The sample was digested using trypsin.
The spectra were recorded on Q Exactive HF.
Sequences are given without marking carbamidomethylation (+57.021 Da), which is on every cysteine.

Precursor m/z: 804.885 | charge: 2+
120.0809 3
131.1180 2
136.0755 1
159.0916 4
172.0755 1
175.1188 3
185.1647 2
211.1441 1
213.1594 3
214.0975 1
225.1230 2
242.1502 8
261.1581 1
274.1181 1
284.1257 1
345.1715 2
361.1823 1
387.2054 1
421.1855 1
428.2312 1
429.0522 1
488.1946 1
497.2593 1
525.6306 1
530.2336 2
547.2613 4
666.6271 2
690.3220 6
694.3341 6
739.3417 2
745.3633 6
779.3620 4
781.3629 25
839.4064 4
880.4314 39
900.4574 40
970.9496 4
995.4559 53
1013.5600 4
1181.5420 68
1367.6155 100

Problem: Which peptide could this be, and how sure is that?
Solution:
* LQWWDVSFWADR | 0.99

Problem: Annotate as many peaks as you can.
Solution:
- 175.1188: y1
- 361.1823: y3
- 547.2613: y4
- 694.3341: y5
- 781.3629: y6
- 880.4314: y7
- 995.4559: y8
- 1181.5420: y9
- 1367.6155: y10
- 242.1502: b2
- 428.2312: b3
- 530.2336: y4-NH3
- 739.3417: y11-H2O++
- 225.1230: b2-NH3
- 421.1855: internal-SFW
- 488.1946: internal-WWD
- 120.0809: Imm-F
- 159.0916: Imm-W

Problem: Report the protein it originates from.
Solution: oligopeptidase A (PPAR00522_LOCUS4570, A0A7S0UST3, Polytomella parva), residues 423 to 434.

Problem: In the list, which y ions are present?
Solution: y1, y3, y4, y5, y6, y7, y8, y9 and y10.

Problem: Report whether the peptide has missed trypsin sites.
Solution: There are none.

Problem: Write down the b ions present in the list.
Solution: b2 and b3.